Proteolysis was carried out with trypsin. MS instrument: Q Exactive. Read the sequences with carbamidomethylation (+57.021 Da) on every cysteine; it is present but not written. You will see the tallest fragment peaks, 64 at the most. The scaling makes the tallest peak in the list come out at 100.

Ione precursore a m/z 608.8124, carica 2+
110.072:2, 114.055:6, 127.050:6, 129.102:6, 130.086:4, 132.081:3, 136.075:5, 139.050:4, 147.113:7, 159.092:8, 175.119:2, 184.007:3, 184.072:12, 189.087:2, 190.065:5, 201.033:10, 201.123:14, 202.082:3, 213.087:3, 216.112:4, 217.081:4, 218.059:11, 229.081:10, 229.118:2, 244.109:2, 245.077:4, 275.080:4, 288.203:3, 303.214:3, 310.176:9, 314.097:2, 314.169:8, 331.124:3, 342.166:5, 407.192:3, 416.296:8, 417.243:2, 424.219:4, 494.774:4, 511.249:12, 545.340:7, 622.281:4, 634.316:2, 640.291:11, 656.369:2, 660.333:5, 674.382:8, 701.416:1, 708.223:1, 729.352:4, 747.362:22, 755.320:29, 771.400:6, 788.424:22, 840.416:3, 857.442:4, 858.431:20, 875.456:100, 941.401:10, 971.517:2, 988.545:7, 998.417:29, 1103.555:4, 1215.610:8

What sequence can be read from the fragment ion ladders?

The 2+ precursor at m/z 608.8124 corresponds to a neutral mass of 1215.610 Da.

Take water plus a proton (19.018) as the start and read the y series from the C-terminus:
y1 147.113: +128.095 = K
y2 303.214: +156.101 = R
y3 416.296: +113.082 = L/I
y4 545.340: +129.044 = E
y5 674.382: +129.042 = E
y6 788.424: +114.042 = N
y7 875.456: +87.032 = S
y8 988.545: +113.089 = L/I
The whole peptide (MH+) lies 228.07 above the last y ion, matching possibly N + N

Series: b; read from: N-terminus; start: a proton (1.007):
b1 114.055: +113.048 = A with the terminal +42.01
b2 229.081: +115.026 = D
b3 342.166: +113.085 = L/I

Peptide: [Acetyl]-ADISNEELRK | calculated mass: 1215.610 Da. Telling L from I takes more than these masses.

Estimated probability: 99%
Fragment annotation: y1 = 147.11 | y2 = 303.21 | y3 = 416.30 | y4 = 545.34 | y5 = 674.38 | y6 = 788.42 | y7 = 875.46 | y8 = 988.55 | y8^2 = 494.77 | b1 = 114.06 | b2 = 229.08 | b3 = 342.17 | y1-H2O = 129.10 | y1-NH3 = 130.09 | y5-H2O = 656.37 | y6-NH3 = 771.40 | y7-H2O = 857.44 | y7-NH3 = 858.43 | y8-NH3 = 971.52 | a3 = 314.17 | internal SN-H2O = 184.07 | internal IS = 201.12 | internal SN = 202.08 | internal DI = 229.12 | internal SNE = 331.12